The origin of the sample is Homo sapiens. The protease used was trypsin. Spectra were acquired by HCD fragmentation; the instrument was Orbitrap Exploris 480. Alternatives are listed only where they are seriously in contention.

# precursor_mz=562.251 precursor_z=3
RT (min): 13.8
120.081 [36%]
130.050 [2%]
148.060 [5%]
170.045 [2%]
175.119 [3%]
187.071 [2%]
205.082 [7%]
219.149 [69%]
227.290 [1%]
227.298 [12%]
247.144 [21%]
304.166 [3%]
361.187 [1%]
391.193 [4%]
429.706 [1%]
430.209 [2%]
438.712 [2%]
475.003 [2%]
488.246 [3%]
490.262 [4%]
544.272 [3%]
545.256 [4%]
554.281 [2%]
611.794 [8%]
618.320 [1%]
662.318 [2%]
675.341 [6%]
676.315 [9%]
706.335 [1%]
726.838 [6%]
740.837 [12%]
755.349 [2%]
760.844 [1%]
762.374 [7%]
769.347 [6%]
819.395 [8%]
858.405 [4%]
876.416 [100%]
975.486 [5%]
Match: RNRPPLEEDDEEGE, 0.90
Formula: C67H105N21O30
Theoretical neutral mass: 1683.7336 Da
Share of listed intensity explained: 14%
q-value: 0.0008
From protein: Integrin alpha-IIb (ITGA2B, P08514)
Taxon: Homo sapiens
Assigned peaks: 130.050 [y1-H2O], 148.060 [y1], 187.071 [y2-H2O], 205.082 [y2], 554.281 [b9++], 611.794 [b10++], 676.315 [b11++], 740.837 [b12++], 769.347 [b13++]
Probable second peptide in the scan: FVGGSGQVSER/2 at m/z 561.78, with 175.119 [y1], 247.144 [b2], 304.166 [b3], 361.187 [b4], 391.193 [y3], 490.262 [y4], 618.320 [y5], 675.341 [y6], 762.374 [y7], 819.395 [b9], 876.416 [y9], 975.486 [y10]